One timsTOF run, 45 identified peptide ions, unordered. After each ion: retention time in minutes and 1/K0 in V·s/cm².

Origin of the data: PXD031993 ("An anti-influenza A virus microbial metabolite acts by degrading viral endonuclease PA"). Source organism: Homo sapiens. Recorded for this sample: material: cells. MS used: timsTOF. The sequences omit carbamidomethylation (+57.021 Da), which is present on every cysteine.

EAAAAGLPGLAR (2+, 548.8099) RT 37.6 min; 1/K0 = 0.875
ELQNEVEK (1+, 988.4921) RT 14.3 min; 1/K0 = 1.150
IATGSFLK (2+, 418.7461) RT 32.7 min; 1/K0 = 0.785
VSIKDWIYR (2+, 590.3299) RT 51.1 min; 1/K0 = 0.934
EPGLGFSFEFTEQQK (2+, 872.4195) RT 70.4 min; 1/K0 = 1.106
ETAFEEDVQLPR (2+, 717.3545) RT 48.9 min; 1/K0 = 0.996
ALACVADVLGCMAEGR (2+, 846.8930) RT 73.9 min; 1/K0 = 1.089
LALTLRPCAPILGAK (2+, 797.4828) RT 59.5 min; 1/K0 = 1.099
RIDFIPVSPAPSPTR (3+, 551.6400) RT 50.2 min; 1/K0 = 0.789
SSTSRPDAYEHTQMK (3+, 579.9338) RT 8.4 min; 1/K0 = 0.851
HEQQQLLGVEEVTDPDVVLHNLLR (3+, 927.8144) RT 80.8 min; 1/K0 = 1.010
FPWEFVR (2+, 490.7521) RT 67.0 min; 1/K0 = 0.844
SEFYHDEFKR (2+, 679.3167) RT 18.3 min; 1/K0 = 0.979
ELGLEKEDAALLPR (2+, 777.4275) RT 48.7 min; 1/K0 = 1.078
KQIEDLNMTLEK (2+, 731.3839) RT 33.5 min; 1/K0 = 1.026
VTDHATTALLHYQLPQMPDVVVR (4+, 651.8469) RT 67.7 min; 1/K0 = 0.940
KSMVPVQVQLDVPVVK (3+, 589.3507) RT 61.3 min; 1/K0 = 0.907
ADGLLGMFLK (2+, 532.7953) RT 82.2 min; 1/K0 = 0.880
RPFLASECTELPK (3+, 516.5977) RT 35.4 min; 1/K0 = 0.833
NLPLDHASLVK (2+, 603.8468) RT 34.5 min; 1/K0 = 0.950
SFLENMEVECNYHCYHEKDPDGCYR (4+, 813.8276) RT 41.8 min; 1/K0 = 0.982
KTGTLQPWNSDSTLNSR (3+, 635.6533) RT 32.1 min; 1/K0 = 0.856
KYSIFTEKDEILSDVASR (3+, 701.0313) RT 53.5 min; 1/K0 = 0.905
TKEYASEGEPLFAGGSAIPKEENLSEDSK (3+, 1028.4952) RT 44.8 min; 1/K0 = 1.069
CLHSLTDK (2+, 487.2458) RT 9.2 min; 1/K0 = 0.851
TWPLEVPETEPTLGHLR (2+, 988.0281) RT 66.0 min; 1/K0 = 1.197
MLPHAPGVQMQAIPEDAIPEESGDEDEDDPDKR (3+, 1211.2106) RT 54.0 min; 1/K0 = 1.111
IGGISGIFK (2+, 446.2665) RT 51.0 min; 1/K0 = 0.793
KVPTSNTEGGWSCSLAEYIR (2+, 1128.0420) RT 57.9 min; 1/K0 = 1.229
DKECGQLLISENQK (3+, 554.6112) RT 24.5 min; 1/K0 = 0.839
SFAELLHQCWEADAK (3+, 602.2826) RT 61.6 min; 1/K0 = 0.824
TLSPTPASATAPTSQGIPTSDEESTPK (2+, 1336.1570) RT 38.3 min; 1/K0 = 1.350
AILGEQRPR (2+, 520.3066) RT 11.6 min; 1/K0 = 0.896
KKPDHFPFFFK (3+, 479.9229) RT 45.0 min; 1/K0 = 0.805
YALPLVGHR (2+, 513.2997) RT 38.6 min; 1/K0 = 0.877
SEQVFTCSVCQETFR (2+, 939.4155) RT 45.1 min; 1/K0 = 1.147
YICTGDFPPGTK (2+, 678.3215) RT 36.6 min; 1/K0 = 0.966
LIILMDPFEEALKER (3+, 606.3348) RT 82.2 min; 1/K0 = 0.895
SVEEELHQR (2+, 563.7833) RT 11.3 min; 1/K0 = 0.895
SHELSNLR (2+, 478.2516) RT 9.6 min; 1/K0 = 0.840
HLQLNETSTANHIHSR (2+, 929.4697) RT 11.0 min; 1/K0 = 1.142
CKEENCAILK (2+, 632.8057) RT 11.3 min; 1/K0 = 0.945
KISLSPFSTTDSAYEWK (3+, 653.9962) RT 58.7 min; 1/K0 = 0.871
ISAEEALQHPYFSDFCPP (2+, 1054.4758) RT 73.9 min; 1/K0 = 1.212
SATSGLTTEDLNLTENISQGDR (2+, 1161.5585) RT 54.8 min; 1/K0 = 1.249